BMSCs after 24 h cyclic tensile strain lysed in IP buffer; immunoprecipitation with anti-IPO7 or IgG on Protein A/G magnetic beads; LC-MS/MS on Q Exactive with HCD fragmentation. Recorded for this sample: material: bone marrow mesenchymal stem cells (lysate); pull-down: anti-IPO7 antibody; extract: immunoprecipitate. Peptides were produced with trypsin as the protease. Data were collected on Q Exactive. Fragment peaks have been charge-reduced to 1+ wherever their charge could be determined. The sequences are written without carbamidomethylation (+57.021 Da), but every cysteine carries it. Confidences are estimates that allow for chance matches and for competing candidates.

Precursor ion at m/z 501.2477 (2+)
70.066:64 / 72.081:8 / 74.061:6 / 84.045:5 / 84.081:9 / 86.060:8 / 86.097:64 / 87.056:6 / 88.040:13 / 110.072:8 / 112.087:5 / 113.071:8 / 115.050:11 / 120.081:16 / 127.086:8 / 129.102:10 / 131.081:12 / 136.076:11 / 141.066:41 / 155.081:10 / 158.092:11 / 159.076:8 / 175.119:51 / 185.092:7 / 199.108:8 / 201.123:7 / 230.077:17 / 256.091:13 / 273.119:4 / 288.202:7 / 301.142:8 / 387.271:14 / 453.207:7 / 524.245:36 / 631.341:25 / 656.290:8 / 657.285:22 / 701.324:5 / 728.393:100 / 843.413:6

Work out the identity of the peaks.
m/z 175.119: y1
m/z 288.202: y2
m/z 387.271: y3
m/z 631.341: y5
m/z 728.393: y6
m/z 843.413: y7
m/z 159.076: b2
m/z 158.092: y1-NH3
m/z 141.066: b2-H2O
m/z 256.091: b3-H2O
m/z 131.081: a2
m/z 70.066: immonium P
m/z 72.081: immonium V
m/z 74.061: immonium T
m/z 84.045: immonium E-H2O
m/z 86.097: immonium L/I
m/z 88.040: immonium D
m/z 112.087: immonium R-NH3

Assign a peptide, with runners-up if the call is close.
GTDPEDVIR
Match confidence: near certain

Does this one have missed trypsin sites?
Count: 0.

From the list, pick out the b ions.
b2.